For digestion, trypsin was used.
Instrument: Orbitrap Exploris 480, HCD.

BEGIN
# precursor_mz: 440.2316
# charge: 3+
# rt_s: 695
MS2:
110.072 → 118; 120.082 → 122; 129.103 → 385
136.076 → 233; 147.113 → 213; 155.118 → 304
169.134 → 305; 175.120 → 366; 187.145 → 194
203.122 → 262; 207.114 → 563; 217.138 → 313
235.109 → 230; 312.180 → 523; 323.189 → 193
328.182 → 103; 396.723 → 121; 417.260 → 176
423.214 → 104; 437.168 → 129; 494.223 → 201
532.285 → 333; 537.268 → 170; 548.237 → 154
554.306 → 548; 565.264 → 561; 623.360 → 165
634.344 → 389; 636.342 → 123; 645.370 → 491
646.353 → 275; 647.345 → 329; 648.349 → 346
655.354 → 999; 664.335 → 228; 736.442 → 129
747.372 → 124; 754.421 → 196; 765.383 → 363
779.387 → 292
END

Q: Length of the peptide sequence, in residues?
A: A total of 11 residues.

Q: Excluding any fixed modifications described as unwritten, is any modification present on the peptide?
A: No, nothing to report.

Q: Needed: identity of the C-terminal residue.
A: Arginine (R)

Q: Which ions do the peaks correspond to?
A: 175.120 is y1; 312.180 is y2; 554.306 is y4; 655.354 is y5; 328.182 is y5(2+); 754.421 is y6; 494.223 is b4; 565.264 is b5; 664.335 is b6; 765.383 is b7; 423.214 is y3-H2O; 548.237 is b5-NH3; 747.372 is b7-H2O; 537.268 is a5; 636.342 is a6; 207.114 is internal YA-CO; 235.109 is internal YA; 437.168 is internal SDYA; 110.072 is immonium H; 136.076 is immonium Y

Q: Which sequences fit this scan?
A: KSDYAVTIEHR (very high, 99%)

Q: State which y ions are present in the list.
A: y1, y2, y4, y5 and y6.